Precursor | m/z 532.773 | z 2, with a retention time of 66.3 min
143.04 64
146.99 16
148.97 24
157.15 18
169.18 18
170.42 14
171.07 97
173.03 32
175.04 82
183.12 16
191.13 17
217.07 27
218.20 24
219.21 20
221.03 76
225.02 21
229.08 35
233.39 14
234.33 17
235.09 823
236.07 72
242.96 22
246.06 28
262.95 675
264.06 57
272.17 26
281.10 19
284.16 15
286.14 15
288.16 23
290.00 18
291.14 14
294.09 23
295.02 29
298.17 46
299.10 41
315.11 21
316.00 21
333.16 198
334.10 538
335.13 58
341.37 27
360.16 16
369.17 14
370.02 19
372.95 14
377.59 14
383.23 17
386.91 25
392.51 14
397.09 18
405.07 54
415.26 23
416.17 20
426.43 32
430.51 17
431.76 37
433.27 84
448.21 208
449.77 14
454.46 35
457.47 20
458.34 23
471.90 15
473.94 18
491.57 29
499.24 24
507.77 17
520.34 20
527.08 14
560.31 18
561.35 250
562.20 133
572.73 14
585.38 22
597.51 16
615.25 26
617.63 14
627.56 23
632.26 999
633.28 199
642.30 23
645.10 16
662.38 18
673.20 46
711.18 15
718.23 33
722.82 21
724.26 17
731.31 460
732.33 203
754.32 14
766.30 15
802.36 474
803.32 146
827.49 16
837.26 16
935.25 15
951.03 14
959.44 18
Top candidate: DFAVALDSAR
Assignment confidence: 0.99
PTMs: none; Chemical formula: C46H73N13O16; Monoisotopic mass: 1063.5298 Da; Matched intensity: 72%; Bond coverage: 7 of 9; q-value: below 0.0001; Protein: DAK2 domain fusion protein YloV (HMPREF0389_00868, D6GQ93); Residues: 107-116; Organism: Filifactor alocis; Observed mass: 1063.531 Da; Order not fixed by the main ion series: D1-F2, S8-A9
Assignments:
632.26  y_6
235.09  a_2
262.95  b_2
334.10  b_3
802.36  y_8
731.31  y_7
561.35  y_5
448.21  y_4
732.33  b_7
633.28  y_6 iso1
333.16  y_3
803.32  y_8 iso1
433.27  b_4
175.04  y_1
229.08  y_2-17
615.25  y_6-17
415.26  b_4-18
315.11  y_3-18

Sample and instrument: This sample is of Filifactor alocis origin. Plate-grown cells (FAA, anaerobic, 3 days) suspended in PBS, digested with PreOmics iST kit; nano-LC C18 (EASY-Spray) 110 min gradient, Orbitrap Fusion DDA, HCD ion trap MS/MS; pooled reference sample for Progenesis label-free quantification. Recorded for this sample: material: cells; medium: fastidious anaerobe agar; time: 3 days; extract: tryptic digest (PreOmics iST). Proteins were digested with trypsin. Acquisition: HCD on Orbitrap Fusion. MS2 resolution: low (0.5 m/z tolerance).